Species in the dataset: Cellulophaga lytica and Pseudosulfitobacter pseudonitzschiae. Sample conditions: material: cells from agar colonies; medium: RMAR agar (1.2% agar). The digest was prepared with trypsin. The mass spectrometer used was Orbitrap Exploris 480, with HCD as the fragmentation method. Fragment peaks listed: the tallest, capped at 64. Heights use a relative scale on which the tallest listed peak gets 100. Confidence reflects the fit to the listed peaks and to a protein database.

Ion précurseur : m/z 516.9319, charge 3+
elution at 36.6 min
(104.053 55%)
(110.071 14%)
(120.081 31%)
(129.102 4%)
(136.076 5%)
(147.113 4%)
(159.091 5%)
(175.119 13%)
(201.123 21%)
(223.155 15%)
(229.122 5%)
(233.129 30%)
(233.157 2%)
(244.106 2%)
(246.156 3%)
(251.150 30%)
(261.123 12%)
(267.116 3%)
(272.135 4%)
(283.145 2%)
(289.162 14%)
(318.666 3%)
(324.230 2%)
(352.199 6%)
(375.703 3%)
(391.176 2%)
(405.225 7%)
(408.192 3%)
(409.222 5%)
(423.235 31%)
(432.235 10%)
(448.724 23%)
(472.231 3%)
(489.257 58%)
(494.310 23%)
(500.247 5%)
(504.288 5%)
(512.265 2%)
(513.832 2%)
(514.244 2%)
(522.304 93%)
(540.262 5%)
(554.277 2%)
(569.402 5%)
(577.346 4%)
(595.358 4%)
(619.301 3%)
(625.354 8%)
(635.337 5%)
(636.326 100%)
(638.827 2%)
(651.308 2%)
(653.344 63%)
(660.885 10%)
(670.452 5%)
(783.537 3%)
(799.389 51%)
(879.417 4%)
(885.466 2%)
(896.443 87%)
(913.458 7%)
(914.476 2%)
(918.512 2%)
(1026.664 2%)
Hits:
- HITAVMPYFGWAR | confident, 99%
Modified residues: none
Molecular formula: C74H105N19O16S
Calculated mass: 1547.7707 Da
Explained intensity: 86%
Bond coverage: 11 of 12
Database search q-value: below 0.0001
Taxon: Cellulophaga lytica
Order taken from the database: H1-I2
Matched peaks:
| m/z | ion |
|---|---|
| 636.326 | y5 |
| 522.304 | b5 |
| 896.443 | y7 |
| 653.344 | b6 |
| 489.257 | y4 |
| 104.053 | imm. M |
| 799.389 | y6 |
| 423.235 | b4 |
| 120.081 | imm. F |
| 251.150 | b2 |
| 233.129 | internal PY-28 |
| 448.724 | y7^2+ |
| 494.310 | a5 |
| 223.155 | a2 |
| 110.071 | imm. H |
| 175.119 | y1 |
| 261.123 | internal PY |
| 432.235 | y3 |
| 405.225 | b4-18 |
| 913.458 | b8 |
| 352.199 | b3 |
| 504.288 | b5-18 |
| 159.091 | imm. W |
| 136.076 | imm. Y |
| 635.337 | b6-18 |
| 879.417 | y7-17 |
| 246.156 | y2 |
| 318.666 | y5^2+ |
| 619.301 | y5-17 |
| 375.703 | b7^2+ |
| 472.231 | y4-17 |
| 408.192 | internal PYF |
| 391.176 | internal FGW |
| 885.466 | a8 |
| 514.244 | y8^2+ |
| 244.106 | internal GW |